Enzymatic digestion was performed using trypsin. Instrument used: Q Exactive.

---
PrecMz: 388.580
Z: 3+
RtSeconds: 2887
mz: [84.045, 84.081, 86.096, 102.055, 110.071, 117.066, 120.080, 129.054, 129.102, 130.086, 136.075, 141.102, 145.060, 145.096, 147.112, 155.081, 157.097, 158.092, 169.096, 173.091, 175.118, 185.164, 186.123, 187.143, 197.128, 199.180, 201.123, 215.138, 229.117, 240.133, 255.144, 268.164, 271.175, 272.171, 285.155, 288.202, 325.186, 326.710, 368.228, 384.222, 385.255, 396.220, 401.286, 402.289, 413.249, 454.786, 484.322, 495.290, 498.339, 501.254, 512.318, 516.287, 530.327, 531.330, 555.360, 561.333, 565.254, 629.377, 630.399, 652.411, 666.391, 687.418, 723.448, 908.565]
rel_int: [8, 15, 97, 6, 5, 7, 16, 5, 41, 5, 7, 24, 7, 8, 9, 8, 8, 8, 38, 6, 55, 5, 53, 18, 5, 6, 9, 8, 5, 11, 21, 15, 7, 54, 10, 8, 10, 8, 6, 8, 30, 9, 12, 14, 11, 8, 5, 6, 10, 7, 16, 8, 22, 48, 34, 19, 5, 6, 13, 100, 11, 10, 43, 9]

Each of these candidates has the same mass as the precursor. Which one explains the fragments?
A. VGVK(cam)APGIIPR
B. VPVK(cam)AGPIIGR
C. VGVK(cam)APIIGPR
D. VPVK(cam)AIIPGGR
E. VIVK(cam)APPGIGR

Answer: A
Matches among the b and y ions: 13 for A, 3 for B, 10 for C, 2 for D and 1 for E.

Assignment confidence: probable
Labelled peaks:
| m/z | ion |
|---|---|
| 652.411 | y6 |
| 86.096 | immonium L/I |
| 175.118 | y1 |
| 272.171 | y2 |
| 723.448 | y7 |
| 129.102 | a2 |
| 169.096 | internal AP |
| 555.360 | y5 |
| 385.255 | y3 |
| 141.102 | internal AP-CO |
| 255.144 | y2-NH3 |
| 512.318 | b5 |
| 268.164 | internal PGI |
| 413.249 | internal GVK(cam)A |
| 666.391 | b7 |
| 498.339 | y4 |
| 325.186 | b7-NH3++ |
| 908.565 | y8 |
| 158.092 | y1-NH3 |
| 157.097 | b2 |
| 454.786 | y8++ |
| 155.081 | internal PG |
| 326.710 | y6++ |
| 368.228 | y3-NH3 |
| 495.290 | b5-NH3 |
| 484.322 | a5 |